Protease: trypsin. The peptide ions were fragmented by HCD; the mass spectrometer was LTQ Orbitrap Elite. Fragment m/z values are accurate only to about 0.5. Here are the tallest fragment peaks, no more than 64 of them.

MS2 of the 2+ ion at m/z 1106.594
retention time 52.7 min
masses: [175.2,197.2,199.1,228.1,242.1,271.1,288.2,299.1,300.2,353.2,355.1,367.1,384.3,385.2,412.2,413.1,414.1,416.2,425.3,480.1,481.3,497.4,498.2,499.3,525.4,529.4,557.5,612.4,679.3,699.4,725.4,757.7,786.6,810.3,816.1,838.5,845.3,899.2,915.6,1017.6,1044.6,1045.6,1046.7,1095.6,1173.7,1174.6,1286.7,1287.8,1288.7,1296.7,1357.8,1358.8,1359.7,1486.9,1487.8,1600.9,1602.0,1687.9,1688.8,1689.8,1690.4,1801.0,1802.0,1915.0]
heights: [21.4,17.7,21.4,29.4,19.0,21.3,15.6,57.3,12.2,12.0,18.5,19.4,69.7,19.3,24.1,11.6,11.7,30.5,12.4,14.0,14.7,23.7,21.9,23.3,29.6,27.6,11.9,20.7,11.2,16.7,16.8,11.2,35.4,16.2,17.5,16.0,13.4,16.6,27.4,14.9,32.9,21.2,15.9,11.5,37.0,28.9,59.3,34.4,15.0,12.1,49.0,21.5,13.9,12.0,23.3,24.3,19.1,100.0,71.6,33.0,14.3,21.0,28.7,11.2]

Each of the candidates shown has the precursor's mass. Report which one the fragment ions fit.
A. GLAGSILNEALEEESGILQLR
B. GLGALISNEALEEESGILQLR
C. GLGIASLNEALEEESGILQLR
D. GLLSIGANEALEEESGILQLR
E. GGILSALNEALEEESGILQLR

B - GLGALISNEALEEESGILQLR. Counting the matched b and y ions gives 18 for A, 21 for B, 19 for C, 15 for D and 17 for E.

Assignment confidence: secure
Fragment annotation:
y1 175.2
b3 228.1
a4 or y2-NH3 271.1
y2 288.2
b4 299.1
a5 384.3
b5 412.2
y3 416.2
a6 497.4
b6 525.4
y4 529.4
b7 612.4
y6 699.4
y7 786.6
b9-NH3 838.5
y8 915.6
y9 1044.6
y9 isotope 1045.6
y10 1173.7
y10 isotope 1174.6
y11 1286.7
y11 isotope 1287.8
y12 1357.8
y12 isotope 1358.8
y13 1486.9
y14 1600.9
y14 isotope 1602.0
y15 1687.9
y15 isotope 1688.8
y16 1801.0
y16 isotope 1802.0